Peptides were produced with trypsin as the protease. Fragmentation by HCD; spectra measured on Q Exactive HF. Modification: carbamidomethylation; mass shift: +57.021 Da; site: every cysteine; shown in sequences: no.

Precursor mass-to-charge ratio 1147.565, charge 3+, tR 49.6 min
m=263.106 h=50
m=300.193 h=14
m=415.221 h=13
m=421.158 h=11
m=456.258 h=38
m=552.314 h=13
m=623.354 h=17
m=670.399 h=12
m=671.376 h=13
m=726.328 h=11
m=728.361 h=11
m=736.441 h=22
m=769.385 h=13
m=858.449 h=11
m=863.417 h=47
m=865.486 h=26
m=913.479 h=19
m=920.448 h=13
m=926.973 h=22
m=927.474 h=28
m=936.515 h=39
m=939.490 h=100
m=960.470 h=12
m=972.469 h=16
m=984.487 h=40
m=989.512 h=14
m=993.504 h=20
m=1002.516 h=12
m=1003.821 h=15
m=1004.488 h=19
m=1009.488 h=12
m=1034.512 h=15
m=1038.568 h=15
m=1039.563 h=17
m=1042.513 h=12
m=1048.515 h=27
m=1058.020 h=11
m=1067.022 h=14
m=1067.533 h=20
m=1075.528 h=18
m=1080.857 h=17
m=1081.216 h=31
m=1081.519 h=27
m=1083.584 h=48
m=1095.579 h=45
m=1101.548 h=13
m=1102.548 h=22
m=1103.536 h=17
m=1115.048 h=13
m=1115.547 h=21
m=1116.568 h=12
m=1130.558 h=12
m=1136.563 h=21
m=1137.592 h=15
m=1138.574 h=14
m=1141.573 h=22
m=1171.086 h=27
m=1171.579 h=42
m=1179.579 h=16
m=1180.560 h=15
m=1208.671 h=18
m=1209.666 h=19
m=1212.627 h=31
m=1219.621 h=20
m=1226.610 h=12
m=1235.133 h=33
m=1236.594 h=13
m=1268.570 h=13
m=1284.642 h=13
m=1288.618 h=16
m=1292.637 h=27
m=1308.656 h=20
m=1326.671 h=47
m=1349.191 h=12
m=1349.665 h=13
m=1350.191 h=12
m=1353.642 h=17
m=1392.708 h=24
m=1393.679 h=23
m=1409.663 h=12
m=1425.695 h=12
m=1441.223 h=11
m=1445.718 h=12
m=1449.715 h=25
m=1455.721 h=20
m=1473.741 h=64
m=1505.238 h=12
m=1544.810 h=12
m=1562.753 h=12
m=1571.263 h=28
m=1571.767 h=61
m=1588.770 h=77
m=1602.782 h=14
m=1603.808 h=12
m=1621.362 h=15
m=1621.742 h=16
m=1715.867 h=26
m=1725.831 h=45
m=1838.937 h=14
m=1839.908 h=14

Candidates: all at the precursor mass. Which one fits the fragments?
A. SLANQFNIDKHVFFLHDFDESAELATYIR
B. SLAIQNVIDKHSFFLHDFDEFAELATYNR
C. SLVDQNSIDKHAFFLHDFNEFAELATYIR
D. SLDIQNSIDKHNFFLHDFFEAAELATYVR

The peptide is SLVDQNSIDKHAFFLHDFNEFAELATYIR (C). Counting the matched b and y ions gives 8 for A, 0 for B, 39 for C and 0 for D.

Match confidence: 99%
Fragment ions: 263.11 internal DF, 300.19 b3, 415.22 b4, 552.31 y4, 623.35 y5, 728.36 b13++, 736.44 y6, 858.45 b15++, 863.42 y14++, 865.49 y7, 926.97 b16++, 927.47 b16++ M+1, 936.52 y8, 972.47 b9, 984.49 b17++, 993.50 y16++, 1058.02 b18++, 1067.02 y17++, 1067.53 y17++ M+1, 1083.58 y9, 1102.55 y18++, 1115.05 b19++, 1115.55 b19++ M+1, 1141.57 precursor-H2O+++, 1171.09 y19++, 1171.58 y19++ M+1, 1179.58 b20++, 1212.63 y10, 1219.62 b11-H2O, 1226.61 y20-NH3++, 1235.13 y20++, 1288.62 b22++, 1292.64 y21++, 1308.66 b12, 1326.67 y11, 1349.19 y22++, 1392.71 y23++, 1409.66 b24++, 1441.22 y24-NH3++, 1449.72 y24++, 1455.72 b13, 1473.74 y12, 1505.24 y25-NH3++, 1562.75 y26-NH3++, 1571.26 y26++, 1571.77 y13-NH3, 1588.77 y13, 1602.78 b14, 1715.87 b15, 1725.83 y14, 1838.94 y15